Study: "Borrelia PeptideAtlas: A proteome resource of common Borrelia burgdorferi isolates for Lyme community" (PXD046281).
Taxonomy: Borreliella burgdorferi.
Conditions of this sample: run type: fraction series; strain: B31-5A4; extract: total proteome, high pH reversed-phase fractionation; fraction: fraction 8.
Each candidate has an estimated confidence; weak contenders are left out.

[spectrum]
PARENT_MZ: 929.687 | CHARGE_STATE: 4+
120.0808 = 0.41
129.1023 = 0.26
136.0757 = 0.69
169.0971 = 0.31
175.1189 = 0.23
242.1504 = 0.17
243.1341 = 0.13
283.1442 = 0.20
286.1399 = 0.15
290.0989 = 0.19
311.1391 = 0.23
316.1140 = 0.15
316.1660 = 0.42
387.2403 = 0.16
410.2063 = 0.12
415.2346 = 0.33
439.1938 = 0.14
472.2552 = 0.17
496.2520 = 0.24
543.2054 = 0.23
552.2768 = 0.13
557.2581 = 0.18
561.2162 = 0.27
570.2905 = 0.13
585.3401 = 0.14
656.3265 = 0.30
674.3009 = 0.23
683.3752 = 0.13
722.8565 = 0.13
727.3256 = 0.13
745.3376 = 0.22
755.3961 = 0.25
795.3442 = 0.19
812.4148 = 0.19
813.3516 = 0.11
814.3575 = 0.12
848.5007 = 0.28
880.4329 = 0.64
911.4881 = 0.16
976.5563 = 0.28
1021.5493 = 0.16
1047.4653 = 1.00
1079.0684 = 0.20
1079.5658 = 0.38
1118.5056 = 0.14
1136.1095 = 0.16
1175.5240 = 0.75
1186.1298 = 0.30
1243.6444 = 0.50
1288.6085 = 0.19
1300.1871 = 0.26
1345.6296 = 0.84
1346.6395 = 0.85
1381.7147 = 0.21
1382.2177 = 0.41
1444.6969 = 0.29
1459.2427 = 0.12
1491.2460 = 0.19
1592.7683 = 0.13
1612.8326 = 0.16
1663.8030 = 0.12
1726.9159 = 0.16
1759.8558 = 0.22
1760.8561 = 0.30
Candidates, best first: no peptide assigned
Neutral mass: 3714.719 Da